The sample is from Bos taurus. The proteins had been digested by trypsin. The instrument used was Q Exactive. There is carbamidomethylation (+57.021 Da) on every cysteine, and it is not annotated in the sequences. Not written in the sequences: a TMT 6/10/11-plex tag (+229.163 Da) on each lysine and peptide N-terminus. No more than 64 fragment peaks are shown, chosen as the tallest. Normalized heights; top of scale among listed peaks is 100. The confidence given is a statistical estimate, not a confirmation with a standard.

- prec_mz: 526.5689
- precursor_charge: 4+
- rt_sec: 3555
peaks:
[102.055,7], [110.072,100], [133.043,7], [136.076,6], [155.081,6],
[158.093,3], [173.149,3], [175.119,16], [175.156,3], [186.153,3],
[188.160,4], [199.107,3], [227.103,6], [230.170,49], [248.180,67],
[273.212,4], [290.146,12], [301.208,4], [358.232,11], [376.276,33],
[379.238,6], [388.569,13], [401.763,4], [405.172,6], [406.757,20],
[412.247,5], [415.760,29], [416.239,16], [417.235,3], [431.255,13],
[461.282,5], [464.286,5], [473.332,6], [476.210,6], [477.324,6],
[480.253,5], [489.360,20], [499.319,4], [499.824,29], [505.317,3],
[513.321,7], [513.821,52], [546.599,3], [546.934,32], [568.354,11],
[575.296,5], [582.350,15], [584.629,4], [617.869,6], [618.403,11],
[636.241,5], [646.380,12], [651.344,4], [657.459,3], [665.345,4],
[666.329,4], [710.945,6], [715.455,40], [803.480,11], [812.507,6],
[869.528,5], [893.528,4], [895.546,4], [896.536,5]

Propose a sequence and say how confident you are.
AN(+0.98)GKPVHAGPPEIK
Conf.: near certain
Other contenders: n/a

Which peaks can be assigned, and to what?
376.276: y1
489.360: y2
618.403: y3
715.455: y4
358.232: y4²⁺
812.507: y5
406.757: y5²⁺
869.528: y6
301.208: b1
416.239: b2
415.760: b4²⁺
464.286: b5²⁺
513.821: b6²⁺
582.350: b7²⁺
388.569: b7³⁺
617.869: b8²⁺
412.247: b8³⁺
646.380: b9²⁺
431.255: b9³⁺
273.212: a1
155.081: int. GP
199.107: int. PE-CO
227.103: int. PE
102.055: E immonium
110.072: H immonium
230.170: tag ion

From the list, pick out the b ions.
b1, b2, b4, b5, b6, b7, b8 and b9.

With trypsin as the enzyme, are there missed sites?
None were missed.

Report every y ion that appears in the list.
y1, y2, y3, y4, y5 and y6.